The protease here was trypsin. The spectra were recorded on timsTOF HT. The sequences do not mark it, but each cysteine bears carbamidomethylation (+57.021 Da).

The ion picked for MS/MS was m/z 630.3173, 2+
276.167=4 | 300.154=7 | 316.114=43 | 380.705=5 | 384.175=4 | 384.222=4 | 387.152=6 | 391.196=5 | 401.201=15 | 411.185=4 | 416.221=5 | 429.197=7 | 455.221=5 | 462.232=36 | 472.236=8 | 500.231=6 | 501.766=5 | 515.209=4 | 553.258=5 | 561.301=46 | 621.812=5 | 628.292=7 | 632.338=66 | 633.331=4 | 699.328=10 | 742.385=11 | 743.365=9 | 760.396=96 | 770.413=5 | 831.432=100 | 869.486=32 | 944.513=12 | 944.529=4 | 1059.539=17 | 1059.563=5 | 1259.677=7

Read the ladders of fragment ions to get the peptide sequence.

For the precursor at m/z 630.3173 in charge state 2+, the neutral mass is 1258.620 Da.

For the y series, read from the C-terminus and start from water plus a proton (19.018):
y2 276.167: +257.149 = a gap that could be E + K, or R + T
y3 391.196: +115.029 = D
y4 462.232: +71.036 = A
y5 561.301: +99.069 = V
y6 632.338: +71.037 = A
y7 760.396: +128.058 = Q
y8 831.432: +71.036 = A
y9 944.513: +113.081 = L/I
y10 1059.539: +115.026 = D
MH+ exceeds the last y ion by 200.09, corresponding to a gap that could be A + E

b series, read from the N-terminus, beginning at a proton (1.007):
b ion 316.114: +315.107 = a gap that could be E + W
b ion 429.197: +113.083 = L/I
b ion 500.231: +71.034 = A
b ion 628.292: +128.061 = Q
b ion 699.328: +71.036 = A

From these steps alone: (200.09 Da)DLAQAVAD(257.149 Da). Mass does not tell L from I, so L stands for either.

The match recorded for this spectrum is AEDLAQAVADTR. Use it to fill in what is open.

The gap of 200.09 is AE, calculated 200.080.
The gap of 257.149 is TR, calculated 257.149.
The peptide's calculated mass is 1258.615 Da.

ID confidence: very high, 99%
Matched peaks: 276.167 y2 +TR, 391.196 y3 +D, 462.232 y4 +A, 561.301 y5 +V, 632.338 y6 +A, 760.396 y7 +Q, 380.705 y7 2+, 831.432 y8 +A, 416.221 y8 2+, 944.513 y9 +L, 1059.539 y10 +D, 316.114 b3 +AED, 429.197 b4 +L, 500.231 b5 +A, 628.292 b6 +Q, 699.328 b7 +A, 742.385 y7-H2O, 743.365 y7-NH3, 411.185 b4-H2O, 401.201 a4, 621.812 prec-NH3 2+, 300.154 internal DLA, 384.222 internal LAQA